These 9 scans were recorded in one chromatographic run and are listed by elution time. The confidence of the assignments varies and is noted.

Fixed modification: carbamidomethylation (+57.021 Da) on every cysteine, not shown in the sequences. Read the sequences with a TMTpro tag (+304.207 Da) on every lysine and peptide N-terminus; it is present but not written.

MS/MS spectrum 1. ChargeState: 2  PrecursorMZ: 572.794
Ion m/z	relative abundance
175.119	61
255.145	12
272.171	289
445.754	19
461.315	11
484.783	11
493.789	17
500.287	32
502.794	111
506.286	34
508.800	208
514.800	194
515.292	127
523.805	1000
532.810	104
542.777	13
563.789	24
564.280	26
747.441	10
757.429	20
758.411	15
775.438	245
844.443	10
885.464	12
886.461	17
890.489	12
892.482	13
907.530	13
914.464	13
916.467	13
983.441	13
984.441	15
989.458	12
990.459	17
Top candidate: RSASS(+79.97)PR, probability 75%; or RS(+79.97)ASSPR, probability 10%; or RSAS(+79.97)SPR, probability 5%
The doubt is over which residue is modified.
Observed mass: 1143.573 Da
Ions assigned (best match):
  175.119 y1+
  255.145 y2-NH3+
  272.171 y2+
  461.315 b1+
  523.805 precursor-H3PO4++
  563.789 precursor-H2O++
  564.280 precursor-NH3++
  775.438 b5-H3PO4+

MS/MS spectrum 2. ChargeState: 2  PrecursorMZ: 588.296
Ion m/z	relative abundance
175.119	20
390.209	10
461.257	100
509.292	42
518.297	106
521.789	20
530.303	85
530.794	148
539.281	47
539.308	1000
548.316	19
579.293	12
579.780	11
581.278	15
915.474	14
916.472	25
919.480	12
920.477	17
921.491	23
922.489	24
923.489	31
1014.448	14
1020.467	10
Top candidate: TGS(+79.97)RAGSR, probability 45%; or T(+79.97)GSRAGSR, probability 40%
The doubt is over which residue is modified.
Protein: Plectin (PLEC, Q15149)
Position in protein: 4632-4639
Observed mass: 1174.577 Da
Ions assigned (best match):
  175.119 y1+
  390.209 y4+
  539.308 precursor-H3PO4++
  579.293 precursor-H2O++
  579.780 precursor-NH3++

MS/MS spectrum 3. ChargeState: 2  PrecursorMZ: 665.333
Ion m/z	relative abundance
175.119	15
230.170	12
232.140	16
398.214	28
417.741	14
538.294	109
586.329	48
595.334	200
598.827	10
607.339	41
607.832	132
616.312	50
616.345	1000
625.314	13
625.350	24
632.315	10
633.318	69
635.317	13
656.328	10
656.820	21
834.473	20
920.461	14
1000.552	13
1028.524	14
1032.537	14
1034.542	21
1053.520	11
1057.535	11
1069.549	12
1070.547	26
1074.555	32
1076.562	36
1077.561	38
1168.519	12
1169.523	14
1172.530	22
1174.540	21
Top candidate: GSSAARPS(+79.97)GR, probability 90%
Protein: Tyrosine-protein kinase ABL2 (ABL2, P42684)
Position in protein: 24-33
Observed mass: 1328.651 Da
Residues whose order the peaks leave open: G1-A4, A5-R6, P7-S8
Ions assigned:
  175.119 y1+
  232.140 y2+
  398.214 y4-H3PO4+
  417.741 b6++
  607.339 b4+
  616.345 precursor-H3PO4++
  625.350 y6-H3PO4+
  656.328 precursor-H2O++
  656.820 precursor-NH3++
  834.473 b6+
  1000.552 b8-H3PO4+

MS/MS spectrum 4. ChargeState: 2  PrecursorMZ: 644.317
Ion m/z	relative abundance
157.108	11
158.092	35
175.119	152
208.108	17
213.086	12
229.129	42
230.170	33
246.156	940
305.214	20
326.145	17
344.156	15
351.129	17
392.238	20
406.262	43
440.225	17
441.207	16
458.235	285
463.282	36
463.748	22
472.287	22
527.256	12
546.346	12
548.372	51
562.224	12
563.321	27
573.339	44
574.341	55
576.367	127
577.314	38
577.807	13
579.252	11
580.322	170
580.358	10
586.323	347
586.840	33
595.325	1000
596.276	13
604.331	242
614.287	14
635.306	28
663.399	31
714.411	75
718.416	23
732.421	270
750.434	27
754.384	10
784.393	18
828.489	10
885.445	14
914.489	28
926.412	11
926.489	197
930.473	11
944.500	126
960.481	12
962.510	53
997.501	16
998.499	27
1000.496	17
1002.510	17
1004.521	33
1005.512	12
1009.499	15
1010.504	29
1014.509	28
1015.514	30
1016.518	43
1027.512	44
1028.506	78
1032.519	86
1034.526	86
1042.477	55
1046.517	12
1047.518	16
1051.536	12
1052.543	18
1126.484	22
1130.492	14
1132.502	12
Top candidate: TGLSS(+79.97)PDAR, probability 99%
Protein: Nuclear factor of activated T-cells, cytoplasmic 2 (NFATC2, Q13469)
Position in protein: 733-741
Observed mass: 1286.619 Da
Residues whose order the peaks leave open: P6-D7
Ions assigned:
  157.108 y1-H2O+
  158.092 y1-NH3+
  175.119 y1+
  213.086 int PD
  229.129 y2-NH3+
  246.156 y2+
  305.214 tag ion
  344.156 y3-NH3+
  406.262 b1+
  440.225 y4-H2O+
  441.207 y4-NH3+
  458.235 y4+
  463.282 b2+
  527.256 y5-H3PO4+
  548.372 a3+
  576.367 b3+
  595.325 precursor-H3PO4++
  614.287 y6-H3PO4+
  635.306 precursor-H2O++
  663.399 b4+
  732.421 b5-H3PO4+
  784.393 y8-H3PO4+
  944.500 b7-H3PO4+
  1042.477 b7+

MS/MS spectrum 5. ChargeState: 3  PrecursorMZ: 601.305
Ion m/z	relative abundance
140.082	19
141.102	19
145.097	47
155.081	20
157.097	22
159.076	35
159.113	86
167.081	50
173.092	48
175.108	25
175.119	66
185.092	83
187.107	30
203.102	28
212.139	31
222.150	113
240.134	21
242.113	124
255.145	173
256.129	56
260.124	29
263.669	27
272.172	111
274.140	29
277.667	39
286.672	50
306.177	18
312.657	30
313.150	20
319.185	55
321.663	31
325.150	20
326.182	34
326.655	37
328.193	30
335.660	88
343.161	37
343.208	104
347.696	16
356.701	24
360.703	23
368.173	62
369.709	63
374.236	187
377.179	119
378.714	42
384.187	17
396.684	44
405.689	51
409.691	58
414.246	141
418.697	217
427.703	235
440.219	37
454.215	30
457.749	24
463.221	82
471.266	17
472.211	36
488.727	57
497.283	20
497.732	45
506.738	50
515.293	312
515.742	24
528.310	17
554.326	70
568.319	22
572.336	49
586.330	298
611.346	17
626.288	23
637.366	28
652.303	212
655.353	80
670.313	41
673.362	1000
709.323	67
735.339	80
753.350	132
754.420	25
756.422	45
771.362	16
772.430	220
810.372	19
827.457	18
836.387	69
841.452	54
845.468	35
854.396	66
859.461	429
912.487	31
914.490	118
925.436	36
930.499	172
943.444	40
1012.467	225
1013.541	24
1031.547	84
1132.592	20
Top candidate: S(+79.97)PTTTASVSATAAPR, probability 99%
Protein: ETS-related transcription factor Elf-2 (ELF2, Q15723)
Position in protein: 372-386
Observed mass: 1800.893 Da
Residues whose order the peaks leave open: P2-T3
Ions assigned:
  145.097 int TA-CO
  155.081 int TA-H2O
  159.076 int AS
  159.113 int SV-CO
  173.092 int TA
  175.108 int TT-CO
  175.119 y1+
  185.092 int TT-H2O
  187.107 int SV
  203.102 int TT
  240.134 int AAP
  242.113 int TAS-H2O
  255.145 y2-NH3+
  256.129 int TTA-H2O
  260.124 int TAS
  272.172 y2+
  274.140 int TTA
  326.182 y3-NH3+
  343.208 y3+
  414.246 y4+
  472.211 b1+
  497.283 y5-H2O+
  515.293 y5+
  568.319 y6-H2O+
  572.336 b3-H3PO4+
  586.330 y6+
  652.303 b3-H2O+
  655.353 y7-H2O+
  670.313 b3+
  673.362 y7+
  753.350 b4-H2O+
  754.420 y8-H2O+
  771.362 b4+
  772.430 y8+
  841.452 y9-H2O+
  845.468 b6-H3PO4+
  854.396 b5-H2O+
  859.461 y9+
  912.487 y10-H2O+
  925.436 b6-H2O+
  930.499 y10+
  943.444 b6+
  1012.467 b7-H2O+
  1013.541 y11-H2O+
  1031.547 y11+
  1132.592 y12+

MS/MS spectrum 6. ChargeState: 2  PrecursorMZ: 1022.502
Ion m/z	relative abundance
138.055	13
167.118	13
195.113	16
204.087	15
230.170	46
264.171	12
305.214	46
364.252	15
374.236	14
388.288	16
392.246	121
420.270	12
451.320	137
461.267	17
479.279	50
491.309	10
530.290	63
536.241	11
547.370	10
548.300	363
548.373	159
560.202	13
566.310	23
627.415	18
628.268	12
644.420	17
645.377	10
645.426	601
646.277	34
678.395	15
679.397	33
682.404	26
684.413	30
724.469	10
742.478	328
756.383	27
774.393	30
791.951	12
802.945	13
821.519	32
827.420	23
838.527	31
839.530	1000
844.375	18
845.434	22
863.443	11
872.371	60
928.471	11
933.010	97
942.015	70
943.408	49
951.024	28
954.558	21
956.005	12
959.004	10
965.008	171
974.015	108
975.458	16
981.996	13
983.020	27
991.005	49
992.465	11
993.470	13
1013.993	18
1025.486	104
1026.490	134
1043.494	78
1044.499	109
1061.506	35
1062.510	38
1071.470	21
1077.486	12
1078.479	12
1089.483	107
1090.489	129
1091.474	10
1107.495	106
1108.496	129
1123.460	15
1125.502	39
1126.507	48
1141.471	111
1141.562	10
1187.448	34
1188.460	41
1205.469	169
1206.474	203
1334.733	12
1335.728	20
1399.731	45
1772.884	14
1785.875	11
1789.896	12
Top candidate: SSS(+79.97)PEAM(+15.99)DPPPPK, probability 98%
Protein: Zinc finger protein 580 (ZNF580, Q9UK33)
Position in protein: 13-25
Observed mass: 2042.989 Da
Residues whose order the peaks leave open: P4-E5
Ions assigned:
  167.118 int PP-CO
  195.113 int PP
  305.214 tag ion
  364.252 a1+
  392.246 b1+
  451.320 y1+
  461.267 b2-H2O+
  479.279 b2+
  548.300 b3-H3PO4+
  548.373 y2+
  560.202 int PEAM(+15.99)D
  627.415 y3-H2O+
  628.268 b3-H2O+
  645.426 y3+
  646.277 b3+
  724.469 y4-H2O+
  742.478 y4+
  774.393 b5-H3PO4+
  839.530 y5+
  844.375 a5+
  845.434 b6-H3PO4+
  872.371 b5+
  943.408 b6+
  954.558 y6+
  992.465 b7-H3PO4+
  993.470 b7-H3PO4+ 13C
  1013.993 precursor-NH3++
  1107.495 b8-H3PO4+
  1108.496 b8-H3PO4+ 13C
  1141.471 b8-CH4SO+
  1205.469 b8+
  1206.474 b8+ 13C
  1334.733 y10-CH4SO+
  1335.728 y10-CH4SO+ 13C

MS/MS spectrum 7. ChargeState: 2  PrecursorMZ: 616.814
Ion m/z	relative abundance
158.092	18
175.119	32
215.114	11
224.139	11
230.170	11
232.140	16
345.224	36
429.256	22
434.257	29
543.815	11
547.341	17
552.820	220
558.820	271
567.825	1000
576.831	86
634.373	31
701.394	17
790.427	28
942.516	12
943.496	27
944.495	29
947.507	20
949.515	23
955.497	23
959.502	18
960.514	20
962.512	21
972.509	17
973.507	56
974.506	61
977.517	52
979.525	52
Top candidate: EISS(+79.97)SLGR, probability 55%; or EISSS(+79.97)LGR, probability 40%
The doubt is over which residue is modified.
Protein: A-kinase anchor protein 6 (AKAP6, Q13023)
Position in protein: 477-484
Observed mass: 1231.613 Da
Ions assigned (best match):
  158.092 y1-NH3+
  175.119 y1+
  215.114 y2-NH3+
  232.140 y2+
  345.224 y3+
  434.257 b1+
  547.341 b2+
  567.825 precursor-H3PO4++
  634.373 b3+
  701.394 y7-H3PO4+
  790.427 b5-H3PO4+

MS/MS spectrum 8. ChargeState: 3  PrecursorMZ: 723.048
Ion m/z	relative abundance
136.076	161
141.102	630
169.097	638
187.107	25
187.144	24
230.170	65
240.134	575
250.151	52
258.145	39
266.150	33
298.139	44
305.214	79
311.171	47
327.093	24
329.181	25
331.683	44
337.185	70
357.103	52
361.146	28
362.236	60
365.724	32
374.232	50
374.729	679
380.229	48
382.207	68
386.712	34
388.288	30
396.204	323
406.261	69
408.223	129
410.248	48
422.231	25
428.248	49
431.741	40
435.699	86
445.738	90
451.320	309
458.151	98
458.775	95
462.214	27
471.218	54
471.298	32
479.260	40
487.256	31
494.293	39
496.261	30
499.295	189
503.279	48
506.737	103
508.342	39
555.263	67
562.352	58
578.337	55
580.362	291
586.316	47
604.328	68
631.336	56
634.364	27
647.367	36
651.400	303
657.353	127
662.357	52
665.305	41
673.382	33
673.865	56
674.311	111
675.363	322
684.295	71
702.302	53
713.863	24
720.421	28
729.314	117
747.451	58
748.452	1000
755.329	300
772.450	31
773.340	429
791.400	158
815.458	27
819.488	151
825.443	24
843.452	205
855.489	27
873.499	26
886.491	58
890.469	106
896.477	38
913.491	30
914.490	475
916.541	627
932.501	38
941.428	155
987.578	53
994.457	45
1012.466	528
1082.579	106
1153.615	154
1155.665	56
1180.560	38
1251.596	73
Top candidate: S(+79.97)ETAPAAPAAPAPAEK, probability 98%
Protein: Histone H1.4 (H1-4, P10412)
Position in protein: 2-17
Observed mass: 2166.122 Da
Residues whose order the peaks leave open: S1-T3, P5-A6, P8-A9
Ions assigned:
  141.102 int AP-CO
  169.097 int AP
  240.134 int APA
  266.150 int PAP
  298.139 int PAE
  305.214 tag ion
  311.171 int APAA
  337.185 int PAAP
  365.724 y4-H2O++
  374.729 y4++
  408.223 int PAAPA
  410.248 y5++
  451.320 y1+
  458.775 y6++
  479.260 int PAAPAA
  494.293 y7++
  503.279 b2-H3PO4+
  562.352 y2-H2O+
  578.337 y9++
  580.362 y2+
  604.328 b3-H3PO4+
  651.400 y3+
  674.311 a3+
  675.363 b4-H3PO4+
  684.295 b3-H2O+
  702.302 b3+
  748.452 y4+
  755.329 b4-H2O+
  773.340 b4+
  819.488 y5+
  843.452 b6-H3PO4+
  914.490 b7-H3PO4+
  916.541 y6+
  941.428 b6+
  987.578 y7+
  994.457 b7-H2O+
  1012.466 b7+
  1082.579 b9-H3PO4+
  1153.615 b10-H3PO4+
  1155.665 y9+
  1180.560 b9+
  1251.596 b10+

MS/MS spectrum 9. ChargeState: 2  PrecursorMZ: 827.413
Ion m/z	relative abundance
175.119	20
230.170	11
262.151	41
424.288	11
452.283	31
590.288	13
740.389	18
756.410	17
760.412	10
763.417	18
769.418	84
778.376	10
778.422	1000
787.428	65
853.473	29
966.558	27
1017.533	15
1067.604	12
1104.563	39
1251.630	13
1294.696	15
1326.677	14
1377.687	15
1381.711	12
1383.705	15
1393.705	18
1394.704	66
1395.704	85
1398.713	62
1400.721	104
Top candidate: FSGGSLLTTGS(+79.97)SR, probability 75%; or FSGGSLLTT(+79.97)GSSR, probability 20%
The doubt is over which residue is modified.
Protein: Nephrocystin-4 (NPHP4, O75161)
Position in protein: 858-870
Observed mass: 1652.811 Da
Ions assigned (best match):
  175.119 y1+
  262.151 y2+
  424.288 a1+
  452.283 b1+
  590.288 y6-H3PO4+
  740.389 b5+
  778.422 precursor-H3PO4++
  853.473 b6+
  966.558 b7+
  1017.533 y11-H3PO4+
  1067.604 b8+
  1104.563 y12-H3PO4+
  1294.696 b11-H3PO4+

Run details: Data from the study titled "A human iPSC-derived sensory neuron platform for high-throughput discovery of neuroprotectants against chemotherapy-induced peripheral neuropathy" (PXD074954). Sampled organism(s): Homo sapiens. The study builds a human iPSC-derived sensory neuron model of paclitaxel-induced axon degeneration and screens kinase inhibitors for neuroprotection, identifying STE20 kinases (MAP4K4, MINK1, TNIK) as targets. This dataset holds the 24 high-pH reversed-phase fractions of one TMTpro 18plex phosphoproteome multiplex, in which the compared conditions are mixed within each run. Sample conditions: run type: fraction series; extract: Fe-NTA phosphopeptide enrichment; fraction: 21. Proteins were subjected to digestion with trypsin. These are HCD spectra acquired on Orbitrap Ascend.